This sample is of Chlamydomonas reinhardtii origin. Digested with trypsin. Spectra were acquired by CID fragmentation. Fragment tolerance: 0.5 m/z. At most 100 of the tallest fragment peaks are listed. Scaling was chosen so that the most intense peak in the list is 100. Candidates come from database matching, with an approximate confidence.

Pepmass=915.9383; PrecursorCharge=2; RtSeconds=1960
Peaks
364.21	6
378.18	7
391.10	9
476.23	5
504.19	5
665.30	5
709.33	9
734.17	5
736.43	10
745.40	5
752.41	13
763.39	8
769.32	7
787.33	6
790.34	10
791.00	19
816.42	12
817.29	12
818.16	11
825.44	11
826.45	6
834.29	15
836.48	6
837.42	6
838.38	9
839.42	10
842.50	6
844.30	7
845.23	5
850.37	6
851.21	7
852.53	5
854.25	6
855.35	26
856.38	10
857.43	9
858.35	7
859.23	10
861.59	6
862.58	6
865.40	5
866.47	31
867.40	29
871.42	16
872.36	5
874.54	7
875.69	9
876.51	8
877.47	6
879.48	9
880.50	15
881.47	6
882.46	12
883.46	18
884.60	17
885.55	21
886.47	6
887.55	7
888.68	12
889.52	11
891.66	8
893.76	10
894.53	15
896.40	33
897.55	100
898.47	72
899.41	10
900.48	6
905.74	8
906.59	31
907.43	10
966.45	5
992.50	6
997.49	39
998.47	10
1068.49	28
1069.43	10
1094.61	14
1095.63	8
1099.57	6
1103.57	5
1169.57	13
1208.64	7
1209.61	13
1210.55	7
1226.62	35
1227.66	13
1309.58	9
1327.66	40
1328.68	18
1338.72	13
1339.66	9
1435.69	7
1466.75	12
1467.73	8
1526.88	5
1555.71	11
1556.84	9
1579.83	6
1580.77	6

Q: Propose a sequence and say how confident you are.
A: FQDITGTATGSSSSISSGK
Estimated confidence: 99%
Other candidates: none

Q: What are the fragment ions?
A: {"378.18": "y4", "665.30": "y7", "752.41": "y8", "839.42": "y9", "896.40": "y10", "997.49": "y11", "1068.49": "y12", "1169.57": "y13", "1226.62": "y14", "1327.66": "y15", "1555.71": "y17", "842.50": "y18++", "391.10": "b3", "504.19": "b4", "763.39": "b7", "834.29": "b8", "992.50": "b10", "1208.64": "y14-H2O", "1209.61": "y14-NH3", "745.40": "b7-H2O", "816.42": "b8-H2O", "1435.69": "b15-H2O", "476.23": "a4", "906.59": "precursor-H2O++", "998.47": "y11 13C", "1069.43": "y12 13C", "1210.55": "y14-NH3 13C", "1227.66": "y14 13C", "1328.68": "y15 13C", "1556.84": "y17 13C"}

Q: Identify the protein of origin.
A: VOC domain-containing protein (CHLRE_09g400293v5, A0A2K3DEY0), residues 418 to 436.

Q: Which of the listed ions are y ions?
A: y4, y7, y8, y9, y10, y11, y12, y13, y14, y15, y17 and y18.

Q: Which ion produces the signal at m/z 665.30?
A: The ion observed at m/z 665.30 is y7. It represents the last 7 residues (SSISSGK), charge 1+.

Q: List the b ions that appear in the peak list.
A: b3, b4, b7, b8 and b10.